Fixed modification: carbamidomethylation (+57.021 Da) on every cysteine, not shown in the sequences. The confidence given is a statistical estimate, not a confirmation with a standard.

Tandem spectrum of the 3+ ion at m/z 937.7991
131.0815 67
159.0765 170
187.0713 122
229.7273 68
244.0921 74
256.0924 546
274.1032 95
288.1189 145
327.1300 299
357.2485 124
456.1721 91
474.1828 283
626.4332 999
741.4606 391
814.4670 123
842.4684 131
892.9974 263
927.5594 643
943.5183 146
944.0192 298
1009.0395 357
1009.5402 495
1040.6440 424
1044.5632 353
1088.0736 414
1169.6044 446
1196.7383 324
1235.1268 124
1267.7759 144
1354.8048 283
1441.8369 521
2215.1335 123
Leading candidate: ADSAEYSAMTTGGQSSAK[+27.9949]LSVDLRPLK (prob. 90%)
Modifications: formylation on K18
Chemical formula: C118H195N33O44S
Mass error: -0.1 ppm
Matched intensity: 94%
Cleavages seen: 18 of 26
Source protein: Myosin-binding protein C, slow-type (Mybpc1, A0A571BEN1)
Position in protein: 395-421
Order not fixed by the main ion series: A1-D2, A4-E5, G12-Q14, S20-V21, L23-R24, P25-K27
Ion assignments:
a2+: 159.0765
b2+: 187.0713
b3-H2O+: 256.0924
b3+: 274.1032
SAE internal: 288.1189
b4-H2O+: 327.1300
y3+: 357.2485
b5-H2O+: 456.1721
b5+: 474.1828
y5+: 626.4332
y6+: 741.4606
y16++: 842.4684
y17++: 892.9974
y8+: 927.5594
y18++: 943.5183
y18++ iso1: 944.0192
y19++: 1009.0395
y19++ iso1: 1009.5402
y9+: 1040.6440
y20++: 1044.5632
y21++: 1088.0736
y22++: 1169.6044
y10+: 1196.7383
y11+: 1267.7759
y12+: 1354.8048
y13+: 1441.8369

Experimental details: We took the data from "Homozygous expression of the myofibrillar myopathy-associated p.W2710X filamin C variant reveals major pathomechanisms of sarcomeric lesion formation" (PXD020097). The analysed material came from Mus musculus. Experimental condition: material: soleus muscle fiber sarcoplasm, laser-microdissected; extract: tryptic digest. enzyme=trypsin. Spectra were acquired on Q Exactive.